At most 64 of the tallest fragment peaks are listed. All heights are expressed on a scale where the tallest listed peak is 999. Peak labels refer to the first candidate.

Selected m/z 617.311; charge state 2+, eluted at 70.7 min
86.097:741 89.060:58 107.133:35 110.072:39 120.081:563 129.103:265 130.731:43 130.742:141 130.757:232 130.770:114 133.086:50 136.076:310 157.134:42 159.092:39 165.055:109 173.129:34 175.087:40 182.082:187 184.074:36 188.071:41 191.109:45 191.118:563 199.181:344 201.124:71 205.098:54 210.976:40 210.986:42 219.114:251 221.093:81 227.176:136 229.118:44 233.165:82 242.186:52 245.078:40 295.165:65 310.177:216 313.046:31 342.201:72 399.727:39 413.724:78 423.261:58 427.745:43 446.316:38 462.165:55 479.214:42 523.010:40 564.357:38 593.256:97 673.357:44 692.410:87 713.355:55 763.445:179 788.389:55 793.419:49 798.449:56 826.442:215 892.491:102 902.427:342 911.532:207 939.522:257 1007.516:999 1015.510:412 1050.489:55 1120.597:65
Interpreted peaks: 86.097 -> imm(L/I), 120.081 -> imm(F), 136.076 -> imm(Y), 182.082 -> y1, 191.118 -> a2, 219.114 -> b2, 242.186 -> LK internal, 310.177 -> y2, 423.261 -> y3, 479.214 -> DSYL internal, 673.357 -> y5, 788.389 -> y6, 902.427 -> y7, 1015.510 -> y8
Peptide matches:
1. AFLNDSYLKY (secure)
PTMs: none
Formula: C59H84N12O17
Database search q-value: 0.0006
Precursor neutral mass: 1232.607 Da
Probably mixed in: LLDEAQRLLY, 2+, precursor 617.34. Ions: 227.176 -> b2, 295.165 -> y2, 342.201 -> b3, 692.410 -> y5, 763.445 -> y6, 826.442 -> b7, 892.491 -> y7, 939.522 -> b8, 1007.516 -> y8, 1120.597 -> y9

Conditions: Biological source: Homo sapiens. The analysis was done without digesting the sample with a protease. MS used: Q Exactive HF.